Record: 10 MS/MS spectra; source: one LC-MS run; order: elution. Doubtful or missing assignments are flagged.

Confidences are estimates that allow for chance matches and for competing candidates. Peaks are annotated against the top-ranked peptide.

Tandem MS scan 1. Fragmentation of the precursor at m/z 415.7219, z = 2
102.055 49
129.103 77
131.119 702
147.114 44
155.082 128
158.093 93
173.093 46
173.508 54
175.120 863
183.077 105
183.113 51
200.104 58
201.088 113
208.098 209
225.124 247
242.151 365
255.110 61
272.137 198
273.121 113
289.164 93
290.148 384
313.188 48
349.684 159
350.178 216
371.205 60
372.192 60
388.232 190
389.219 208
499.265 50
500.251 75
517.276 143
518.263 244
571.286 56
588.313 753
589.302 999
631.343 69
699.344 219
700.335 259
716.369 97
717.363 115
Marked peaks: 175.120 is y1, 290.148 is y2, 389.219 is y3, 518.263 is y4, 589.302 is y5, 717.363 is y6, 242.151 is b2, 313.188 is b3, 158.093 is y1-NH3, 272.137 is y2-H2O, 273.121 is y2-NH3, 371.205 is y3-H2O, 372.192 is y3-NH3, 500.251 is y4-H2O, 571.286 is y5-H2O, 699.344 is y6-H2O, 700.335 is y6-NH3, 350.178 is y6-H2O^2+, 225.124 is b2-NH3, 173.093 is AE-CO internal, 183.077 is AE-H2O internal, 200.104 is QA internal, 201.088 is AE internal, 102.055 is Imm-E
Peptide matches: {"LQAEVN[Deamidated]R": 0.95}

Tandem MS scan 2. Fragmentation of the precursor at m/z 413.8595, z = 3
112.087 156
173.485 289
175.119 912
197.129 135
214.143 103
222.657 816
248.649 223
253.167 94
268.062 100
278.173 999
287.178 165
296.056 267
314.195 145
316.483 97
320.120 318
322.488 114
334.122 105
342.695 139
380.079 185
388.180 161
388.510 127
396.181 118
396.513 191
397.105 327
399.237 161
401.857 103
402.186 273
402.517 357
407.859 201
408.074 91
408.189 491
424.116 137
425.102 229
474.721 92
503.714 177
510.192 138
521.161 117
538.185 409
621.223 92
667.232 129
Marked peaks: 175.119 is y1, 222.657 is y3^2+, 287.178 is y4^2+, 296.056 is b2, 425.102 is b3, 538.185 is b4, 667.232 is b5, 314.195 is y2-NH3, 214.143 is y3-NH3^2+, 278.173 is y4-H2O^2+, 342.695 is y5-H2O^2+, 399.237 is y6-H2O^2+, 408.074 is b3-NH3, 521.161 is b4-NH3, 268.062 is a2, 397.105 is a3, 510.192 is a4, 407.859 is precursor-H2O^3+, 408.189 is precursor-NH3^3+, 112.087 is Imm-R-NH3
Peptide matches: {"QEELEEIRR plus a calcium ion in place of two protons (+37.947 Da), site not determined": 0.90}

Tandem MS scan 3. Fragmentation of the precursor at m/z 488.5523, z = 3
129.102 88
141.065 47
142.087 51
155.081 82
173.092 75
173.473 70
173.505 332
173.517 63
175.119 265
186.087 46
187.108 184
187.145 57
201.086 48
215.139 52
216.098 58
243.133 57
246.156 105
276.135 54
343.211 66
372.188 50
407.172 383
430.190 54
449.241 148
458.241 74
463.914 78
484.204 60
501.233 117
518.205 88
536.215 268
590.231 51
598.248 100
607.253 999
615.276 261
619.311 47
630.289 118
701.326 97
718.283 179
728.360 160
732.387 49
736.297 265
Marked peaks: 175.119 is y1, 246.156 is y2, 407.172 is y3, 536.215 is y4, 607.253 is y5, 736.297 is y6, 430.190 is b3, 501.233 is b4, 615.276 is b5, 728.360 is b6, 518.205 is y4-H2O, 590.231 is y5-NH3, 718.283 is y6-H2O, 484.204 is b4-NH3, 598.248 is b5-NH3, 216.098 is a2, 173.092 is EA-CO internal, 186.087 is AN internal, 201.086 is EA internal, 215.139 is LE-CO internal, 243.133 is LE internal, 372.188 is K[Carboxymethyl]AN internal
Peptide matches: {"NEK[Carboxymethyl]ANLEAEC[Carboxymethyl]AR": 0.70, "something unlisted": 0.30}

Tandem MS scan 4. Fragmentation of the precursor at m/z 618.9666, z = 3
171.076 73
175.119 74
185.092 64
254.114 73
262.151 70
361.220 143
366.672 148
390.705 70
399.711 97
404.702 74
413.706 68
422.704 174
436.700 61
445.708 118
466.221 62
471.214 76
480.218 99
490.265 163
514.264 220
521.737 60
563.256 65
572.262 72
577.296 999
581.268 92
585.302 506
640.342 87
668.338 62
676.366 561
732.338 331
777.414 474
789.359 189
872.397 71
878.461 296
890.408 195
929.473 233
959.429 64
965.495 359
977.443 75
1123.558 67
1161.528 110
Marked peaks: 175.119 is y1, 262.151 is y2, 361.220 is y3, 490.265 is y4, 577.296 is y5, 676.366 is y6, 777.414 is y7, 878.461 is y8, 965.495 is y9, 1123.558 is y11, 514.264 is b4, 585.302 is b5, 732.338 is b6, 366.672 is b6^2+, 789.359 is b7, 890.408 is b8, 445.708 is b8^2+, 977.443 is b9, 668.338 is b6-CH4SO, 872.397 is b8-H2O, 436.700 is b8-H2O^2+, 959.429 is b9-H2O, 480.218 is b9-H2O^2+, 1161.528 is b11-H2O, 581.268 is b11-H2O^2+
Peptide matches: {"RLEDAM[Oxidation]GTSTTVSEVSR": 0.99}

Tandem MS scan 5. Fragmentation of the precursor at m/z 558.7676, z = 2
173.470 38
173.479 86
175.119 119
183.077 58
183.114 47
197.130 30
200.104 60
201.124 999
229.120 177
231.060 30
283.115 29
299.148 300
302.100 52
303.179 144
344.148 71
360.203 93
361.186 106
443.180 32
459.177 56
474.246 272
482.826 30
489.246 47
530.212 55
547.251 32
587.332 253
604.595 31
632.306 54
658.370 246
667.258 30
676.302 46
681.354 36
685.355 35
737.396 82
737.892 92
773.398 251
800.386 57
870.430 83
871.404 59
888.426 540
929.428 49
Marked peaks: 175.119 is y1, 303.179 is y2, 360.203 is y3, 474.246 is y4, 587.332 is y5, 658.370 is y6, 773.398 is y7, 888.426 is y8, 229.120 is b2, 344.148 is b3, 459.177 is b4, 530.212 is b5, 871.404 is y8-NH3, 201.124 is a2, 302.100 is DDA internal
Peptide matches: {"DLDDALNGQR": 0.99}

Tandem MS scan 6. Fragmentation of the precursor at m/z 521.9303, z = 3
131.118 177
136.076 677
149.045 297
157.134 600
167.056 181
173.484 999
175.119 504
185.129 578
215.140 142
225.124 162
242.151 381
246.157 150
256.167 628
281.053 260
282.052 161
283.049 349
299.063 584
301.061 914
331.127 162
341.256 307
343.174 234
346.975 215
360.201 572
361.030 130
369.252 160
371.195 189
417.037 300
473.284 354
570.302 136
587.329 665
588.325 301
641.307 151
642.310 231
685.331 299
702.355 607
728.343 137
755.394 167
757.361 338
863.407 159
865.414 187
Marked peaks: 175.119 is y1, 246.157 is y2, 360.201 is y3, 473.284 is y4, 587.329 is y5, 702.355 is y6, 865.414 is y7, 185.129 is b2, 256.167 is b3, 369.252 is b4, 343.174 is y3-NH3, 570.302 is y5-NH3, 685.331 is y6-NH3, 157.134 is a2, 341.256 is a4, 242.151 is IQ internal, 331.127 is QSD internal, 136.076 is Imm-Y
Peptide matches: {"LAAIQSDYDNLNAR": 0.99}

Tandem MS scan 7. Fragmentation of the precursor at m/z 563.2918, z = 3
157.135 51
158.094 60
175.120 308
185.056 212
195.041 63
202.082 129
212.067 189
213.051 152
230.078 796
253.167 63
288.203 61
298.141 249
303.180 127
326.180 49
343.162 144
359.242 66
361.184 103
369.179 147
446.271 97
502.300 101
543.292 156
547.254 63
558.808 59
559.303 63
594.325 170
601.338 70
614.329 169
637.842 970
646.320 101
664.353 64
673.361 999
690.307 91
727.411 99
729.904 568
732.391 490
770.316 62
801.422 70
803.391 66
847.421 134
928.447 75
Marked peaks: 175.120 is y1, 288.203 is y2, 359.242 is y3, 502.300 is y4, 732.391 is y6, 847.421 is y7, 558.808 is y9^2+, 594.325 is y10^2+, 637.842 is y11^2+, 673.361 is y12^2+, 729.904 is y13^2+, 230.078 is b2, 343.162 is b3, 158.094 is y1-NH3, 664.353 is y12-H2O^2+, 212.067 is b2-H2O, 213.051 is b2-NH3, 202.082 is a2
Peptide matches: {"DNLASALRDTEE[Methyl]ALR": 0.85, "something unlisted": 0.15}

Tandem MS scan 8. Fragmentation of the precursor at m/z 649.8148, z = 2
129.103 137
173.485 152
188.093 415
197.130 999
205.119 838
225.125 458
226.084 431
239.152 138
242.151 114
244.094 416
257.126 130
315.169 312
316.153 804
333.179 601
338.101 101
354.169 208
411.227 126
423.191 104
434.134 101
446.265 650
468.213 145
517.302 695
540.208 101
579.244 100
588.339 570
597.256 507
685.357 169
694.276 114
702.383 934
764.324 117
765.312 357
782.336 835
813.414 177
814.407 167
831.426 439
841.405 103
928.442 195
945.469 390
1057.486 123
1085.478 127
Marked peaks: 517.302 is y3, 588.339 is y4, 702.383 is y5, 831.426 is y6, 468.213 is b4, 597.256 is b5, 782.336 is b7, 685.357 is y5-NH3, 813.414 is y6-H2O, 814.407 is y6-NH3, 579.244 is b5-H2O, 694.276 is b6-NH3, 764.324 is b7-H2O, 765.312 is b7-NH3
Peptide matches: {"QE[Dehydrated]EVENAWRR": 0.15, "QE[Dehydrated]EVNEAWRR": 0.10, "QEE[Dehydrated]VNEAWRR": 0.10, "something unlisted": 0.65}

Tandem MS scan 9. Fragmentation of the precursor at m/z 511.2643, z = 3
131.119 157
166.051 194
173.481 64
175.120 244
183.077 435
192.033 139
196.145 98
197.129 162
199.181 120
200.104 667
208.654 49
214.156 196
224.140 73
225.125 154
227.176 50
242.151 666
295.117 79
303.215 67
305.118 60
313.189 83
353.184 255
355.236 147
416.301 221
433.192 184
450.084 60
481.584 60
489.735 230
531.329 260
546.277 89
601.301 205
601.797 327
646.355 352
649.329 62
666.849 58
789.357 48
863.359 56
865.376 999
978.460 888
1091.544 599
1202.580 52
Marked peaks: no assignments
Peptide matches: none found

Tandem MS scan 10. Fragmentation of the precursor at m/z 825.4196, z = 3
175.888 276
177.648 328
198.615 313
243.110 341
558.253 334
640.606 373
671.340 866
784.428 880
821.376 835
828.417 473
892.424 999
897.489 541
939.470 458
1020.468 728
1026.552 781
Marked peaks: 821.376 is y7, 892.424 is y8, 1020.468 is y9, 558.253 is b4, 671.340 is b5, 784.428 is b6, 897.489 is b7, 1026.552 is b8, 243.110 is NQ internal
Peptide matches: {"EK[Carboxymethyl]NQLIIEIDSLQAM[Oxidation]NDGLQK": 0.35, "something unlisted": 0.65}

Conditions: The sample was sourced from Mytilus edulis. Gel bands reduced with DTT, alkylated with iodoacetic acid, trypsin digested; nano-LC on Acclaim PepMap C18, 3 h 2-35% acetonitrile gradient; Orbitrap Fusion, MS1 120,000 resolution, HCD MS2 at top speed. The proteins underwent trypsin digestion. The data come from Orbitrap Fusion.